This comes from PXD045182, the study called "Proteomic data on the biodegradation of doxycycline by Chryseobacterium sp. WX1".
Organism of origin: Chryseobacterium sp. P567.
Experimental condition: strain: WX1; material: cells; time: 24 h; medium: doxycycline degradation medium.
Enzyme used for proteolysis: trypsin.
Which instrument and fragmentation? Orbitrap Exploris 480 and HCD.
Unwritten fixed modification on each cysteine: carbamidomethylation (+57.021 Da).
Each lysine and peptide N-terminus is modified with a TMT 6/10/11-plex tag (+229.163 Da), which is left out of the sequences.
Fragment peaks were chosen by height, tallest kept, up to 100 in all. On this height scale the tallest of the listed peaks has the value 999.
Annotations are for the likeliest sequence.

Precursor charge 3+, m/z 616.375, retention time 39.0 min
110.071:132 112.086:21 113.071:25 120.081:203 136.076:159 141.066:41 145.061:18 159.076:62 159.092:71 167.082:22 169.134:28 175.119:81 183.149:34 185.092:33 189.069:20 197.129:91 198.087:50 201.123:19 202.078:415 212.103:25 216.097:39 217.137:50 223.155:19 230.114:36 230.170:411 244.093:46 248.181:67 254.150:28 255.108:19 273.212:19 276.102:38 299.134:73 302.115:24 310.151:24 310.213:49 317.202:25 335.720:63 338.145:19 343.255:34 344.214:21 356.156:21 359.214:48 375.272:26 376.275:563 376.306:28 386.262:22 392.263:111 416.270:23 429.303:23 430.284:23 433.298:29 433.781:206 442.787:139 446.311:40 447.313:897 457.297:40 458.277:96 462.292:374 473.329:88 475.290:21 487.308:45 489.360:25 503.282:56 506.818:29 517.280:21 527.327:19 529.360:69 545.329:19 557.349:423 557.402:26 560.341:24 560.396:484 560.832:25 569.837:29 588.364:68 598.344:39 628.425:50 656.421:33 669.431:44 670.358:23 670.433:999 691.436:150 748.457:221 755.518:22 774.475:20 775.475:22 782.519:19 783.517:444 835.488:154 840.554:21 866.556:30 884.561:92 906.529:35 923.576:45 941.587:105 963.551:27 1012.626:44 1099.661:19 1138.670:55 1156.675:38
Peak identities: 141.07 internal TG-H2O, 145.06 internal SG, 159.08 internal TG, 189.07 internal GM, 198.09 internal GAS-H2O, 212.10 internal TGA-H2O, 216.10 internal GAS, 230.11 internal TGA, 230.17 tag ion, 276.10 internal SGM, 359.21 b1+, 376.28 y1+, 429.30 y2-H2O+, 430.28 a2+, 447.31 y2+, 458.28 b2+, 529.36 a3+, 557.35 b3+, 560.40 y3+, 670.43 b4+, 691.44 y4+, 748.46 y5+, 755.52 a5+, 783.52 b5+, 835.49 y6+, 866.56 b6-H2O+, 884.56 b6+, 906.53 y7+, 923.58 b7-H2O+, 941.59 b7+, 963.55 y8+, 1012.63 b8+, 1099.66 b9+, 1138.67 b10-H2O+, 1156.68 b10+
Rank 1: EVVLITGASGMIAK
Probability correct: 99%
Formula: C77[13C]8H149N17[15N]2O23S
Share of listed intensity explained: 61%
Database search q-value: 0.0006
From protein: TIGR01777 family protein (EU348_15875, A0A411DQH0)
Protein positions: 3-16
Order not fixed by the main ion series: none